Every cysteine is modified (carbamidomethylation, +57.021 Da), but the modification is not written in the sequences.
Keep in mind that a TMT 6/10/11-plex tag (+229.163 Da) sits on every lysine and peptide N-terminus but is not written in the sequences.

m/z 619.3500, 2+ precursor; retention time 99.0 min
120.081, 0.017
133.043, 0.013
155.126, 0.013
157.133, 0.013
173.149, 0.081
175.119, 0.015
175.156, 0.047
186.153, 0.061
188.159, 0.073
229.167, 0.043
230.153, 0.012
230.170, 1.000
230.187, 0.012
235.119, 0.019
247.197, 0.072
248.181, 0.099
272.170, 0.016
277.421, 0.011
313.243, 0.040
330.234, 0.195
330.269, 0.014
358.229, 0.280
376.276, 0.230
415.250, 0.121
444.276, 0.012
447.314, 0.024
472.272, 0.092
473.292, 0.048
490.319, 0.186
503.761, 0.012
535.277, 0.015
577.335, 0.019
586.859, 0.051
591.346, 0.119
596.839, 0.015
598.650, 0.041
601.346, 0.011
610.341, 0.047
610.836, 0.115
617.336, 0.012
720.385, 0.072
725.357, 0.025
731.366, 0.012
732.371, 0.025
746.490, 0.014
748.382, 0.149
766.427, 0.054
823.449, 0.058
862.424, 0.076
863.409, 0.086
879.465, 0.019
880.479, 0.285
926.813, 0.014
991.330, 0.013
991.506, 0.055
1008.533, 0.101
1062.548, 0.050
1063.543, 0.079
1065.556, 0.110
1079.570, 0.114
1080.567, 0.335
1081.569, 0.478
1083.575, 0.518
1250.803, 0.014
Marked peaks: 376.28 [y1]; 490.32 [y2]; 766.43 [y4]; 823.45 [y5]; 880.48 [y6]; 358.23 [b1]; 415.25 [b2]; 472.27 [b3]; 748.38 [b5]; 862.42 [b6]; 473.29 [y2-NH3]; 601.35 [y3-H2O]; 330.23 [a1]; 444.28 [a3]; 720.39 [a5]; 610.34 [precursor-H2O 2+]; 610.84 [precursor-NH3 2+]; 120.08 [immonium F]; 230.17 [intact tag]
Hits:
1. QGGFENK (0.95)
Formula: C49[13C]8H90N12[15N]2O16; Monoisotopic mass: 1236.6868 Da; Precursor error: -1.1 ppm; Matched intensity: 50%; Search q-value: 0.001; Source protein: Gasdermin-E (GSDME, O60443); Residues: 241-247; Neutral mass: 1236.685 Da

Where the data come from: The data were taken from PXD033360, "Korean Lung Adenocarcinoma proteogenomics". The origin of the sample is Homo sapiens. Conditions of this sample: material: lung tissue; clinical group: never-smoker lung adenocarcinoma without EGFR or ALK alteration; extract: tryptic peptides, high-pH reversed-phase fraction, global proteome; fraction: 15. Proteolytic enzyme: trypsin. The mass spectrometer used was Q Exactive, with HCD as the fragmentation method.